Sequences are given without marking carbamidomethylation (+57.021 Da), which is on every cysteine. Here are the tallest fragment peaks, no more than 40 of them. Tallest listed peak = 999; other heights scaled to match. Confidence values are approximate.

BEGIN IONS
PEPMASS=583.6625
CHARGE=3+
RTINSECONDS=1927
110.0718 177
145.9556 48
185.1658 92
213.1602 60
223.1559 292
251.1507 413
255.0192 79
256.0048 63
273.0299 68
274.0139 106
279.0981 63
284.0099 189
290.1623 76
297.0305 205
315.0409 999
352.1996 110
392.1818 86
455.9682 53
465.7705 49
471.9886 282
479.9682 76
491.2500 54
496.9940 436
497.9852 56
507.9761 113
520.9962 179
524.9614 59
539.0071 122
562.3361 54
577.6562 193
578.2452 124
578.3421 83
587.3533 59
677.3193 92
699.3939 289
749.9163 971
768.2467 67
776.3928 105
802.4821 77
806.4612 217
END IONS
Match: HITPLQEQSKEVAIR
Estimated confidence: 0.99
Not ruled out: nothing close
Elemental formula: C76H129N23O24
Precursor error: +4.3 ppm
Backbone bonds with an ion: 7 of 14
Source protein: Peroxisome proliferator-activated receptor gamma (PPARG, P37231)
Position in protein: 294-308
Taxon: Homo sapiens
Neutral mass: 1747.966 Da
Marked peaks: 587.3533 -> y5; 802.4821 -> y7; 465.7705 -> y8^2; 699.3939 -> y12^2; 749.9163 -> y13^2; 806.4612 -> y14^2; 251.1507 -> b2; 352.1996 -> b3; 562.3361 -> b5; 223.1559 -> a2; 577.6562 -> p-H2O^3; 110.0718 -> imm(H)

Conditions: Source species: Homo sapiens. Cleavage enzyme: trypsin. Acquired with HCD fragmentation.